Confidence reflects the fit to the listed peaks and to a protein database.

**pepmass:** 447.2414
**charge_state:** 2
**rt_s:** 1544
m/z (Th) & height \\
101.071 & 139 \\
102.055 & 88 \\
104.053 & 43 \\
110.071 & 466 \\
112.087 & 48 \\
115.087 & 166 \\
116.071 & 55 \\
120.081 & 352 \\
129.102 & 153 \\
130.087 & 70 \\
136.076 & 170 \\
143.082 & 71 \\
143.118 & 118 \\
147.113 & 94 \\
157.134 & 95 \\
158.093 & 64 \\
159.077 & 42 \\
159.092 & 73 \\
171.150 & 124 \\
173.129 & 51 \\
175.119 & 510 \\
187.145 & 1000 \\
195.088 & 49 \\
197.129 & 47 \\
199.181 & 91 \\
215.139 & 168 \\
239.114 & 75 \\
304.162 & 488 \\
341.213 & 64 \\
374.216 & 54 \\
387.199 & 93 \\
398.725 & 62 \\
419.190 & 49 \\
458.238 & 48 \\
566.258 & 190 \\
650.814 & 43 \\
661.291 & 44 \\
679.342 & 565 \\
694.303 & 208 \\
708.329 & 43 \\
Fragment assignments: y1 +R (175.12); y2 +E (304.16); y3 +D (419.19); y4 +F (566.26); y5 +I (679.34); b2 +TI (215.14); y1-NH3 (158.09); b2-H2O (197.13); a2 (187.15); imm E (102.06); imm R-NH3 (112.09); imm F (120.08)
Plausible peptides: {"TIIFDER": 0.99}
Precursor mass error: +3.1 ppm; Intensity explained: 56%; Cleavages seen: 5 of 6; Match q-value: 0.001

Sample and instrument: Digestion was done with trypsin. Note that fragmentation was by HCD.